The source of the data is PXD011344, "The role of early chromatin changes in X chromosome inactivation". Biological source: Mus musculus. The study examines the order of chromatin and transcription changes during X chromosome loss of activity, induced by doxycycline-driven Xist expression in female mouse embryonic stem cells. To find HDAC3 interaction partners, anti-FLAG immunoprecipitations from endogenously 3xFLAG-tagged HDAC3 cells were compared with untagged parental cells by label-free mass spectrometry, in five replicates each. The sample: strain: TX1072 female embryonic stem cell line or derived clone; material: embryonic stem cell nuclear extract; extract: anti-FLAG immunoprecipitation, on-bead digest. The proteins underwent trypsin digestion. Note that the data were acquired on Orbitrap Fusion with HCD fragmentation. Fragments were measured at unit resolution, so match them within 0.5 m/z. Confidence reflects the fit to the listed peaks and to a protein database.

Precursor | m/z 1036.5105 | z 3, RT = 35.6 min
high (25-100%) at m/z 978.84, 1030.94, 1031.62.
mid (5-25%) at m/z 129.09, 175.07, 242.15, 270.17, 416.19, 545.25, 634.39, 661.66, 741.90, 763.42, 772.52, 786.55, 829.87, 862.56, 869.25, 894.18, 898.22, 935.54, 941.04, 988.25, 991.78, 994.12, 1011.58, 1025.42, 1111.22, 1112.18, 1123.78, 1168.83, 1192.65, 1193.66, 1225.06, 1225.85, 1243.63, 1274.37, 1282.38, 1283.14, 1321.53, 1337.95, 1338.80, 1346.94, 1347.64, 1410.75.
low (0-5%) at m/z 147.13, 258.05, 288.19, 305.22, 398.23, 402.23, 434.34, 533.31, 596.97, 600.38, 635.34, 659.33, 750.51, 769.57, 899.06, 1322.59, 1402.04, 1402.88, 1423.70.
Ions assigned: [(434.34, "y3 +MRK"), (533.31, "y4 +V"), (634.39, "y5 +T"), (763.42, "y6 +E"), (862.56, "y7 +V"), (1192.65, "y10 +NTD"), (596.97, "y10(2+)"), (1321.53, "y11 +E"), (661.66, "y11(2+)"), (769.57, "y13(2+) +SE"), (869.25, "y15(2+) +QA"), (1111.22, "y19(2+)"), (1168.83, "y20(2+) +D"), (1225.06, "y21(2+) +L"), (1282.38, "y22(2+) +N"), (1346.94, "y23(2+) +E"), (898.22, "y23(3+)"), (1410.75, "y24(2+) +Q"), (941.04, "y24(3+)"), (978.84, "y25(3+) +L"), (175.07, "b2 +SS"), (288.19, "b3 +L"), (416.19, "b4 +Q"), (545.25, "b5 +E"), (659.33, "b6 +N"), (772.52, "b7 +L"), (1243.63, "b11"), (750.51, "b13(2+) +KQ"), (894.18, "b16(2+) +ASE"), (1123.78, "b20(2+)"), (988.25, "b26(3+)"), (129.09, "y1-18"), (270.17, "b3-18"), (398.23, "b4-18"), (1337.95, "b24(2+) or y23-18(2+)"), (1030.94, "precursor-18(3+)"), (635.34, "y5 isotope"), (1193.66, "y10 isotope"), (1322.59, "y11 isotope")]
Top candidate: SSLQENLDLKDKQASEENTDVETVMRK
Probability correct: 99%
Modifications: none
Monoisotopic mass: 3106.5088 Da
Share of listed intensity explained: 69%
Backbone bonds with an ion: 19 of 26